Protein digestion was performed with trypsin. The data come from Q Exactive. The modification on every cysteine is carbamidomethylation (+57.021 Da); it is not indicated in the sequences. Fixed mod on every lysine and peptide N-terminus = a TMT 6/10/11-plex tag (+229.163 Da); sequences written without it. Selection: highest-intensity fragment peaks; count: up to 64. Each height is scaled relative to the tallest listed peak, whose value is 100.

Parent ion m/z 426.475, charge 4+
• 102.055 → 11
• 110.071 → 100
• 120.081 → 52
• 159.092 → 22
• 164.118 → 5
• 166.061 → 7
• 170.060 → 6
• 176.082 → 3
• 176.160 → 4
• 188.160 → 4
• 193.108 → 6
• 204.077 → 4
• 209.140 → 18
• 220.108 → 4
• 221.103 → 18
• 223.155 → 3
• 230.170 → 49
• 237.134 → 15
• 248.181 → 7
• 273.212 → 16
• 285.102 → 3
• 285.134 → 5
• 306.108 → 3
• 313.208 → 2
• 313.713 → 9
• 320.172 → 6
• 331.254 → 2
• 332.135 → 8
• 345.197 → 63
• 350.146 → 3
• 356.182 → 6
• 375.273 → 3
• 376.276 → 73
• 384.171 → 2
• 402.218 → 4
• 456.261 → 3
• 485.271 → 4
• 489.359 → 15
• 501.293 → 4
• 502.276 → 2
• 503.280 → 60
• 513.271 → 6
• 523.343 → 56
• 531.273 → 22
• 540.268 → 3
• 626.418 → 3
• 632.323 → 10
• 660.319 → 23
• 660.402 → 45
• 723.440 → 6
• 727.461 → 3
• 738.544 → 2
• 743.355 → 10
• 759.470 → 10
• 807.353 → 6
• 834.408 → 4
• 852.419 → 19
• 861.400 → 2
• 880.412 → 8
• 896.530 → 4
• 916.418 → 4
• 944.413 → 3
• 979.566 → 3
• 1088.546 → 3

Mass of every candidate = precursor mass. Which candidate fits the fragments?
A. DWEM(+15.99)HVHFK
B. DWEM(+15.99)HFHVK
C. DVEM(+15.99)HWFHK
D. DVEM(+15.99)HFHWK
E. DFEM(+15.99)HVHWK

The answer is A, DWEM(+15.99)HVHFK. Per candidate, the matched b and y ions number 10 for A, 8 for B, 3 for C, 2 for D and 2 for E.

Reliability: 99%
Fragment matches:
| m/z | ion |
|---|---|
| 376.276 | y1 +K |
| 523.343 | y2 +F |
| 660.402 | y3 +H |
| 759.470 | y4 +V |
| 896.530 | y5 +H |
| 345.197 | b1 +D |
| 531.273 | b2 +W |
| 660.319 | b3 +E |
| 807.353 | b4 +M(+15.99) |
| 944.413 | b5 +H |
| 979.566 | y6-CH4SO |
| 743.355 | b4-CH4SO |
| 880.412 | b5-CH4SO |
| 503.280 | a2 |
| 632.323 | a3 |
| 916.418 | a5 |
| 209.140 | int HV-CO |
| 237.134 | int HV |
| 285.102 | int M(+15.99)H |
| 285.134 | int HF |
| 384.171 | int M(+15.99)HV |
| 102.055 | imm(E) |
| 110.071 | imm(H) |
| 120.081 | imm(F) |
| 159.092 | imm(W) |
| 230.170 | tag ion |